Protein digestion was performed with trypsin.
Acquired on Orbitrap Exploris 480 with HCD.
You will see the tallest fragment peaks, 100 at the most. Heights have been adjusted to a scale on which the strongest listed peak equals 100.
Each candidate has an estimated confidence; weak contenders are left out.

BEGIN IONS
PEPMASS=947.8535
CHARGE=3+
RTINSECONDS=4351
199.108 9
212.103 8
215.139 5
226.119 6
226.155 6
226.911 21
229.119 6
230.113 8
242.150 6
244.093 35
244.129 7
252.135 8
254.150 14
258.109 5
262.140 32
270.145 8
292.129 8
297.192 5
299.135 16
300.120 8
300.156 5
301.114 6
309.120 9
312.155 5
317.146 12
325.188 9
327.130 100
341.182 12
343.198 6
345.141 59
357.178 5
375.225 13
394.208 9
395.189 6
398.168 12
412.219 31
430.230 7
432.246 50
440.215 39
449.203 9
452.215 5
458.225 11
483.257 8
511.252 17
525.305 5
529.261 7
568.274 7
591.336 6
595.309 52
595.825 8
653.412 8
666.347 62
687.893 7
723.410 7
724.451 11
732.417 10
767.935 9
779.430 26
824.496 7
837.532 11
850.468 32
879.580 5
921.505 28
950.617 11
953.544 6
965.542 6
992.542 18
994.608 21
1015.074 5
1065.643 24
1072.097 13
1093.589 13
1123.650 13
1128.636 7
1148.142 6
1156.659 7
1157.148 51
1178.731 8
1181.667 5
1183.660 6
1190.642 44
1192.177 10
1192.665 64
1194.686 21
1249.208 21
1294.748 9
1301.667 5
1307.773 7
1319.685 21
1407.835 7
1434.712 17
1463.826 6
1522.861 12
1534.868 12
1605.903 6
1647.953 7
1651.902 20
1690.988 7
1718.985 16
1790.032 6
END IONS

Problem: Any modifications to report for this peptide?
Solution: Yes. Modification entry: deamidation on N15.

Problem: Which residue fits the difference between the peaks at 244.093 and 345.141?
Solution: Peak-to-peak difference 101.048; matches threonine (T), residue mass 101.048.

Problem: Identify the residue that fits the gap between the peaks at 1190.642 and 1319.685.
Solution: Difference 129.043, in line with glutamate (E) (residue mass 129.043).

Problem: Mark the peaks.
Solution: y2 262.140, y3 375.225, y4 432.246, y5 595.309, y6 666.347, y7 779.430, y8 850.468, y9 921.505, y10 992.542, y11 1093.589, y12 1190.642, y12++ 595.825, y13 1319.685, y14 1434.712, y18++ 965.542, y19++ 1015.074, y20++ 1072.097, y21++ 1128.636, y22++ 1157.148, y23++ 1192.665, y24++ 1249.208, b3 244.093, b4 345.141, b5 458.225, b6 529.261, b12 1181.667, b12++ 591.336, b13 1294.748, b14 1407.835, b15 1522.861, b16 1651.902, y2-H2O 244.129, y13-H2O 1301.667, y22-H2O++ 1148.142, y23-H2O++ 1183.660, b4-H2O 327.130, b5-H2O 440.215, b6-H2O 511.252, b7-H2O 568.274, a4 317.146, a5 430.230, internal-PT 199.108, internal-AGT-H2O 212.103, internal-TI 215.139, internal-IN[Deamidated] 229.119, internal-AGT 230.113, internal-IAG 242.150, internal-PTA-H2O 252.135, internal-PTA 270.145, internal-AYG 292.129, internal-PTAA 341.182, internal-AGTI 343.198, internal-PTAAA 412.219, internal-YGLD 449.203, internal-PTAAAI 525.305

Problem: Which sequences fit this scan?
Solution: DAGTIAGLNVLRIIN[Deamidated]EPTAAAIAYGLDK
Probability correct: 99%